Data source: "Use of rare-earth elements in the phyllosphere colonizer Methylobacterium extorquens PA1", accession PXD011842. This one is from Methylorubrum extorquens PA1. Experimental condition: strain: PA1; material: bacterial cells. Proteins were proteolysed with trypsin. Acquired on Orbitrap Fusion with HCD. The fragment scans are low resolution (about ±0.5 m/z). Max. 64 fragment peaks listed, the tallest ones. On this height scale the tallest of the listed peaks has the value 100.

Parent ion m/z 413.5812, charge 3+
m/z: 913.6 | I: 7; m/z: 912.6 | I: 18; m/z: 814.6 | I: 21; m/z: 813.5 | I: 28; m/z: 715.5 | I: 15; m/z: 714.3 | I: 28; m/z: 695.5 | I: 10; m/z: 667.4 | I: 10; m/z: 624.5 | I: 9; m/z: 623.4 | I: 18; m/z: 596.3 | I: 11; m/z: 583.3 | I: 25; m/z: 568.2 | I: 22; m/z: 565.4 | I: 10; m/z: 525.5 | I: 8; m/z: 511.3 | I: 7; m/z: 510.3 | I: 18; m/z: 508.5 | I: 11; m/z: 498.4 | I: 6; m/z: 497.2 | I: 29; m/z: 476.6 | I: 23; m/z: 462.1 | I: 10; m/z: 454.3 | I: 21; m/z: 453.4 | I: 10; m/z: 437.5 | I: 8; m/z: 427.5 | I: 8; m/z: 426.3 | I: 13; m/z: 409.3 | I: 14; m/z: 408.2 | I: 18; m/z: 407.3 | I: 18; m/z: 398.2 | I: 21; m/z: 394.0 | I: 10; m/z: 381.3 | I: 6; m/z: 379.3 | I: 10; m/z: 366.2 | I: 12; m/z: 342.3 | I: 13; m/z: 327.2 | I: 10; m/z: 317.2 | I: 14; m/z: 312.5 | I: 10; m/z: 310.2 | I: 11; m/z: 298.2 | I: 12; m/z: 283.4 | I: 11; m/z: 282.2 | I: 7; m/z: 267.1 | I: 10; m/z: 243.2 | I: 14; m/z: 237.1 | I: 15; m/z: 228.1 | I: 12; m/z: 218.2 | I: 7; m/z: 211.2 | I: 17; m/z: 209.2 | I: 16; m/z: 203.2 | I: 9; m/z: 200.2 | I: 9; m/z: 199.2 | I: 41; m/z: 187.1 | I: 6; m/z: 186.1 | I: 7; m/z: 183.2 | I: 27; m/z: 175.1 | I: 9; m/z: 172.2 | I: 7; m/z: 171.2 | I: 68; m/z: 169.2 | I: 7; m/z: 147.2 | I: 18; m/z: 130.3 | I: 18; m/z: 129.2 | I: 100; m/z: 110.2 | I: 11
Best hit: KVVVVMEHVAK
Certainty: secure
PTMs: none | Elemental formula: C56H99N15O14S | Mass error: +0.1 ppm | Backbone bonds with an ion: 9 of 10 | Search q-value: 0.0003 | Neutral mass: 1237.722 Da
Annotation: 129.2 [y1-H2O]; 147.2 [y1]; 211.2 [b2-NH3]; 218.2 [y2]; 228.1 [b2]; 310.2 [b3-NH3]; 317.2 [y3]; 327.2 [b3]; 407.3 [y7²⁺]; 426.3 [b4]; 454.3 [y4]; 462.1 [b8²⁺]; 525.5 [b5]; 583.3 [y5]; 714.3 [y6]; 715.5 [y6 13C]; 813.5 [y7]; 912.6 [y8]; 913.6 [y8 13C]